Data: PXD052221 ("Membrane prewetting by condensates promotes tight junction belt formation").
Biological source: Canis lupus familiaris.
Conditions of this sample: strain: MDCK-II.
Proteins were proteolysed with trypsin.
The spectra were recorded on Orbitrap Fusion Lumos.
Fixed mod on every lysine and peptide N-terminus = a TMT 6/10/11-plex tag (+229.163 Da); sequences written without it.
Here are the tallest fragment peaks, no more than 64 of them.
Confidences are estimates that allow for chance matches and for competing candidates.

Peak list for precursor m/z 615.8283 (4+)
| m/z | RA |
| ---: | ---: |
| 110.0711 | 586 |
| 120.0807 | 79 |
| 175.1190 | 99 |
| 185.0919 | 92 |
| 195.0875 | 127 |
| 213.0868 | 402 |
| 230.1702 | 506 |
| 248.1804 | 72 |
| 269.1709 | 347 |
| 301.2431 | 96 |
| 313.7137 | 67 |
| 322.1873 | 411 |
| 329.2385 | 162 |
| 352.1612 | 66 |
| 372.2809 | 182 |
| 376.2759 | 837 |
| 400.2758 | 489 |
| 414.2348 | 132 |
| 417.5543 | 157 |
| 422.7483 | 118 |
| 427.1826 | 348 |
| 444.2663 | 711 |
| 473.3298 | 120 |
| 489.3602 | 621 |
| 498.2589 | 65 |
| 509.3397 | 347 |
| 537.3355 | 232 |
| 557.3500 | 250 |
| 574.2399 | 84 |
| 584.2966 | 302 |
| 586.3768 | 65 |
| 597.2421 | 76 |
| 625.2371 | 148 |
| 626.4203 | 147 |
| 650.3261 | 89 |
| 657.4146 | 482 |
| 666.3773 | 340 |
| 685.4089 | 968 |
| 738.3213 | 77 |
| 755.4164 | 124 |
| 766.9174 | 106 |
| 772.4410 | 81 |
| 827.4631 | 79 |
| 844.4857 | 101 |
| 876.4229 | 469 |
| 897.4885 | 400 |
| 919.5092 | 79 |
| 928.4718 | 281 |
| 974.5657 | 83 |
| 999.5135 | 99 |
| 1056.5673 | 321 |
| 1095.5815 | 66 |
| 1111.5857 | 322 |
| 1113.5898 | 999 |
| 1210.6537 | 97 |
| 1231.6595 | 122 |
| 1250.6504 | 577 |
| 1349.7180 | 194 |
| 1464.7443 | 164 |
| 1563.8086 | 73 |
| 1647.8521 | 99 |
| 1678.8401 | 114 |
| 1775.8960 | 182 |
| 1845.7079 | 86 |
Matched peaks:
110.0711 → imm H
120.0807 → imm F
175.1190 → y1
230.1702 → tag ion
269.1709 → b3²⁺
322.1873 → y2
372.2809 → a2
400.2758 → b2
509.3397 → a3
537.3355 → b3
586.3768 → internal-LKD
650.3261 → y5
657.4146 → internal-DALK
666.3773 → b4
766.9174 → y11²⁺
876.4229 → y7
928.4718 → b6
999.5135 → b7
1647.8521 → y12
Assignment: GLHEFDALKDPEVNDFR (0.99)
Mods: only the fixed ones
Formula: C105[13C]8H172N26[15N]2O33
Error: -0.4 ppm
Protein's organism: Canis lupus
Order not fixed by the main ion series: G1-L2, L8-D10, P11-E12, V13-D15